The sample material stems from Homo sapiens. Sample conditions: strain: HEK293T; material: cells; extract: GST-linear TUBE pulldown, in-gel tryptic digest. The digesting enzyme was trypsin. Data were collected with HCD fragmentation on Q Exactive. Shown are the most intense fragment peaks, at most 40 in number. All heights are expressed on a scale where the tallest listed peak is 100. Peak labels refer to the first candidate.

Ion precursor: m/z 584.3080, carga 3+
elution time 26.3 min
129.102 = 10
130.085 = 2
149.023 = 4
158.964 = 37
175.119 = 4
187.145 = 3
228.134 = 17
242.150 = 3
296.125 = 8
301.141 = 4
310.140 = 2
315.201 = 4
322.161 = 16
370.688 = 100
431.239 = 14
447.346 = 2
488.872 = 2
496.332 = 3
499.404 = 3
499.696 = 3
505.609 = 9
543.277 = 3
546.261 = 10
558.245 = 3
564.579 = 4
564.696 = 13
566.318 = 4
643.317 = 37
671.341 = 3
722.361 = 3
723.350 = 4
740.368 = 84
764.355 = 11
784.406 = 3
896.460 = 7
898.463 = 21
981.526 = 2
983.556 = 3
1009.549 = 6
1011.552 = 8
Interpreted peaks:
175.119,y1 +R
431.239,y3 +QQ
546.261,y4 +D
643.317,y5 +P
322.161,y5^2+
740.368,y6 +P
370.688,y6^2+
228.134,b2 +AK[Formyl]
898.463,b8
1011.552,b9 +I
722.361,y6-18
983.556,a9
242.150,int(IQ)
310.140,int(PPD)
Candidate sequences:
- AK[Formyl]IQDKEGIPPDQQR	0.85
- [Formyl]-AKIQDKEGIPPDQQR	0.05
Modifications: formylation on K2
Elemental formula: C74H123N23O26
Theoretical neutral mass: 1749.9010 Da
Residues the ladder does not order: A1-K2, I3-G8